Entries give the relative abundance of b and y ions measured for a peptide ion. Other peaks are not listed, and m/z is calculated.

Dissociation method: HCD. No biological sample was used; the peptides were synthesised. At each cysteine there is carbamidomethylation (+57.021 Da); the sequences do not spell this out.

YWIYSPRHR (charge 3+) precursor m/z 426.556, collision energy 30
175.119	26	y_1+
283.169	4	y_4++
312.178	2	y_2+
326.686	6	y_5++
350.150	7	b_2+
408.217	28	y_6++
464.759	100	y_7++
557.799	49	y_8++
565.332	2	y_4+
652.364	7	y_5+
815.427	4	y_6+

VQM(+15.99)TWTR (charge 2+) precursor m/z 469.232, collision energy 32
175.119	18	y_1+
228.134	42	b_2+
276.167	28	y_2+
282.150	1	y_4++
355.668	1	y_5++
375.170	4	b_3+
462.246	30	y_3+
563.294	70	y_4+
710.329	100	y_5+
838.388	19	y_6+

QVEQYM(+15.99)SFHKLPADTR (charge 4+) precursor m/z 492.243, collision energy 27
175.119	5	y_1+
228.134	7	b_2+
276.167	78	y_2+
280.145	54	y_5++
313.179	2	y_8+++
336.687	5	y_6++
357.177	6	b_3+
362.201	1	y_9+++
391.194	11	y_3+
391.212	3	y_10+++
400.735	6	y_7++
440.224	15	y_11+++
462.231	23	y_4+
469.264	26	y_8++
485.235	3	b_4+
494.578	45	y_12+++
525.926	1	b_13+++
537.265	16	y_13+++
542.799	9	y_9++
559.283	100	y_5+
580.279	10	y_14+++
586.315	42	y_10++
613.302	3	y_15+++
648.299	5	b_5+
659.832	22	y_11++
672.367	14	y_6+
704.340	1	b_11++
741.364	22	y_12++
795.334	1	b_6+
800.462	6	y_7+
805.393	4	y_13++
869.914	1	y_14++

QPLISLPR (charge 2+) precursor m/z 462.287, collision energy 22
175.119	2	y_1+
226.119	1	b_2+
272.172	21	y_2+
293.190	3	y_5++
339.203	1	b_3+
349.732	7	y_6++
385.256	15	y_3+
398.258	3	y_7++
452.287	1	b_4+
472.288	100	y_4+
585.372	17	y_5+
698.456	17	y_6+
795.509	1	y_7+

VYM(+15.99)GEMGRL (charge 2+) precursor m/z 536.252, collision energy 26
132.102	1	y_1+
263.139	32	b_2+
288.203	1	y_2+
345.224	10	y_3+
405.186	38	y_7++
410.174	21	b_3+
467.196	1	b_4+
470.704	4	b_8++
476.265	18	y_4+
486.717	60	y_8++
596.238	4	b_5+
605.308	7	y_5+
662.329	96	y_6+
727.279	1	b_6+
809.364	100	y_7+
972.428	14	y_8+

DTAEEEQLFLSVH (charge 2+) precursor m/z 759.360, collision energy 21
156.077	21	y_1+
217.082	15	b_2+
255.145	12	y_2+
288.119	12	b_3+
342.177	100	y_3+
417.162	36	b_4+
455.261	59	y_4+
546.204	26	b_5+
551.282	3	y_9++
602.330	71	y_5+
615.804	7	y_10++
651.322	29	y_11++
675.247	19	b_6+
701.846	3	y_12++
715.414	33	y_6+
803.305	16	b_7+
843.472	29	y_7+
916.389	30	b_8+
972.515	36	y_8+
1063.458	22	b_9+
1101.557	39	y_9+
1176.542	19	b_10+
1230.600	16	y_10+
1263.574	1	b_11+
1301.637	6	y_11+

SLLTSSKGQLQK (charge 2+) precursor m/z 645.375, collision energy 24
147.113	19	y_1+
201.123	47	b_2+
275.171	11	y_2+
314.207	26	b_3+
388.255	7	y_3+
415.255	17	b_4+
438.251	4	y_8++
488.775	44	y_9++
502.287	4	b_5+
508.293	2	b_10++
516.314	2	y_4+
545.317	100	y_10++
572.322	5	b_11++
573.336	27	y_5+
589.319	4	b_6+
601.859	7	y_11++
701.430	12	y_6+
717.414	4	b_7+
774.436	2	b_8+
788.462	22	y_7+
875.495	43	y_8+
902.494	8	b_9+
976.542	64	y_9+
1015.578	15	b_10+
1089.626	25	y_10+
1143.637	15	b_11+

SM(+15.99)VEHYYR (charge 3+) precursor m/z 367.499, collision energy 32
175.119	38	y_1+
235.075	10	b_2+
251.126	5	y_3++
319.656	56	y_4++
334.143	1	b_3+
338.182	66	y_2+
384.177	8	y_5++
433.711	11	y_6++
501.246	100	y_3+
507.229	2	y_7++
638.305	43	y_4+
767.347	26	y_5+
866.416	2	y_6+

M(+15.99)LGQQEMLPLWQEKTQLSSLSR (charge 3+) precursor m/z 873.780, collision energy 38
175.119	41	y_1+
261.127	100	b_2+
318.148	29	b_3+
446.207	13	b_4+
549.299	35	y_5+
662.383	25	y_6+
731.886	34	y_12++
790.442	29	y_7+
836.954	59	y_14++
891.489	89	y_8+
893.497	27	y_15++
1019.584	47	y_9+
1148.627	53	y_10+
1276.686	57	y_11+
1462.765	35	y_12+
1575.849	11	y_13+
1672.902	68	y_14+